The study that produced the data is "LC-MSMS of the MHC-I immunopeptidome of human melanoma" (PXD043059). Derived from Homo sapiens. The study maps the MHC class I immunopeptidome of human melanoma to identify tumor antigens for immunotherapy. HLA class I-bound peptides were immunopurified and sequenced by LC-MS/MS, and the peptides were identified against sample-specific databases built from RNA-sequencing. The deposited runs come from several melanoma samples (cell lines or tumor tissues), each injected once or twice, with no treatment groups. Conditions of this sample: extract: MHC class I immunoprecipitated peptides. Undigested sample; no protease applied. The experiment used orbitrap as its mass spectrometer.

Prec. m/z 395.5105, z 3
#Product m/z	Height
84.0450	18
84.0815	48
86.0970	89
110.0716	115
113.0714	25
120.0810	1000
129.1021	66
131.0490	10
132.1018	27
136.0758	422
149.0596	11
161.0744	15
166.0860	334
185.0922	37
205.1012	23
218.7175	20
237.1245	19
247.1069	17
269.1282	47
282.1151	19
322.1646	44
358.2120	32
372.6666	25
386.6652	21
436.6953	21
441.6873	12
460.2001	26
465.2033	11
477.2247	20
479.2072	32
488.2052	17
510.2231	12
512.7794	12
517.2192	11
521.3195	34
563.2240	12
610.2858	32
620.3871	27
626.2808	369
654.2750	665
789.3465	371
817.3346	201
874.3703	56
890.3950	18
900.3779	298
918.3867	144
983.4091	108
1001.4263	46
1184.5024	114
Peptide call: GMRDGHYTTF
Probability: 99%
Modifications: none; Bonds covered: 6 of 9; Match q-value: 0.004; Protein: Ubiquitin carboxyl-terminal hydrolase 11 (USP11, P51784); Location: 883-892; Organism: Homo sapiens; Order not shown by the fragments: G1-D4
Interpreted peaks: 166.0860 y1; 460.2001 b4; 517.2192 b5; 654.2750 b6; 817.3346 b7; 918.3867 b8; 510.2231 b9 2+; 900.3779 b8-H2O; 1001.4263 b9-H2O; 161.0744 a2; 626.2808 a6; 789.3465 a7; 890.3950 a8; 110.0716 immonium H; 120.0810 immonium F; 136.0758 immonium Y